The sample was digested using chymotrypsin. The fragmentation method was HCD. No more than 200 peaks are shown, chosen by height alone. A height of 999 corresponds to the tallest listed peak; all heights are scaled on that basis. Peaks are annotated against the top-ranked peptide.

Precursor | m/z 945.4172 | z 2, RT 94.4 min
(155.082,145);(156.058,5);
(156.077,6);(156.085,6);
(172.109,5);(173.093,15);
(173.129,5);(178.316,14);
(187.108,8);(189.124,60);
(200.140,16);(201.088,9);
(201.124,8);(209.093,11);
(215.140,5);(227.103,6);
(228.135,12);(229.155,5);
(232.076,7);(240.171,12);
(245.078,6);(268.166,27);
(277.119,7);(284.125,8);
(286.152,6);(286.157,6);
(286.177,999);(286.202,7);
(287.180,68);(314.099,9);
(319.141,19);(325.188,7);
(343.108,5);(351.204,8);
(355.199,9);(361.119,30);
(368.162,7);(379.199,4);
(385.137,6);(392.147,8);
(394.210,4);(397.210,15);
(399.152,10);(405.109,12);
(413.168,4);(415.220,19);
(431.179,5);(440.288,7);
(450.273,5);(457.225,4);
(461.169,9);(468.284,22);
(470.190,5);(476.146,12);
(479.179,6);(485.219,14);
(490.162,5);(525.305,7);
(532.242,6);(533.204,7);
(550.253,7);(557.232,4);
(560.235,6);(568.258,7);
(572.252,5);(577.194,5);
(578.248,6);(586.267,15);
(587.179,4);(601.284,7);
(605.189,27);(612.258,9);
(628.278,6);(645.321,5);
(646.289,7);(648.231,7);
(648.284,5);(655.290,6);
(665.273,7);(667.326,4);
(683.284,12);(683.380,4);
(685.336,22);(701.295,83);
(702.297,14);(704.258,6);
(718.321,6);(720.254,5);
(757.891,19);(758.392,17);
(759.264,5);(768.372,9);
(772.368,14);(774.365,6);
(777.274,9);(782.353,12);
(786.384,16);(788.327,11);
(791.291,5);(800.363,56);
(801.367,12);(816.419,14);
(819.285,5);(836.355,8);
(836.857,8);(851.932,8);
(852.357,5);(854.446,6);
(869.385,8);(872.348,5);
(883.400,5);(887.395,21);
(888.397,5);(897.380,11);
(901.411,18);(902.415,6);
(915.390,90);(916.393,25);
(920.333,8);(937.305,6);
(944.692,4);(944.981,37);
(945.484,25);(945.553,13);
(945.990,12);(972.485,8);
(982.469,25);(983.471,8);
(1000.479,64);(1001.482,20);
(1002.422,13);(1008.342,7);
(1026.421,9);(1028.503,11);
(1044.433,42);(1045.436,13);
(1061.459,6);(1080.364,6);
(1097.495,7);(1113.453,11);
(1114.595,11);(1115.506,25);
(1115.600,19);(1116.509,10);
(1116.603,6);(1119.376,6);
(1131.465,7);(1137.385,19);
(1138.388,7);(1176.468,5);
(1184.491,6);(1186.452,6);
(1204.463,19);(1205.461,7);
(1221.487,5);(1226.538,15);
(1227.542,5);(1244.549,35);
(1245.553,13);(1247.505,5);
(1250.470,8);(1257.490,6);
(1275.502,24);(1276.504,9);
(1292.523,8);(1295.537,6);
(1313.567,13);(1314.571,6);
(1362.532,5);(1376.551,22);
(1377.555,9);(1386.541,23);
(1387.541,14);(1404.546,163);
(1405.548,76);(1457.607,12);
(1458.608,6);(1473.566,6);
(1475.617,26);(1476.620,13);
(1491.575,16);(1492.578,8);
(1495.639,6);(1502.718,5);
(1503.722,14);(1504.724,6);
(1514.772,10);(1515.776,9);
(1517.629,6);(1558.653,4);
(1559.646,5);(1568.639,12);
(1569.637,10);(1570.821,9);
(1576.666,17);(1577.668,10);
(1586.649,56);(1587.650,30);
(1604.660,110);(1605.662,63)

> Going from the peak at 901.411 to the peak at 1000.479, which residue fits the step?
The observed gap, 99.068, agrees with the residue mass of valine (V), 99.068.

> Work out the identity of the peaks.
y2 189.124 | y3 286.177 | y4 415.220 | y6 646.289 | b2 201.124 | b4 355.199 | b5 468.284 | b6 525.305 | b7 685.336 | b8 786.384 | b9 901.411 | b10 1000.479 | b11 1115.506 | b12 1244.549 | b14 1475.617 | b15 1604.660 | y3-H2O 268.166 | y4-H2O 397.210 | y6-H2O 628.278 | y8-H2O 872.348 | y13-H2O 1404.546 | y14-H2O 1517.629 | b5-H2O 450.273 | b7-H2O 667.326 | b8-H2O 768.372 | b9-H2O 883.400 | b10-H2O 982.469 | b11-H2O 1097.495 | b12-H2O 1226.538 | b14-H2O 1457.607 | b15-H2O 1586.649 | a2 173.129 | a5 440.288 | a8 758.392 | a10 972.485 | a15 1576.666 | PG internal 155.082 | AE-CO internal 173.093 | AE internal 201.088 | EP-H2O internal 209.093 | EP internal 227.103 | GLG internal 228.135 | C(cam)A internal 232.076 | DE internal 245.078 | EPG internal 284.125 | PGLG internal 325.188 | EC(cam)A-H2O internal 343.108 | EC(cam)A internal 361.119 | DEC(cam) internal 405.109 | TDVD internal 431.179 | DEC(cam)A internal 476.146 | PGLGC(cam) internal 485.219 | EC(cam)AE internal 490.162 | PGLGC(cam)T internal 586.267 | PG internal isotope 156.085 | y3 isotope 287.180 | b9 isotope 902.415 | b10-H2O isotope 983.471 | b10 isotope 1001.482 | b11 isotope 1116.509 | b12-H2O isotope 1227.542 | b12 isotope 1245.553 | y13-H2O isotope 1405.548 | b14-H2O isotope 1458.608 | b14 isotope 1476.620 | a15 isotope 1577.668 | b15-H2O isotope 1587.650 | b15 isotope 1605.662

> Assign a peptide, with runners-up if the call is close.
LSPGLGC(cam)TDVDEC(cam)AEPGL
Reliability: 99%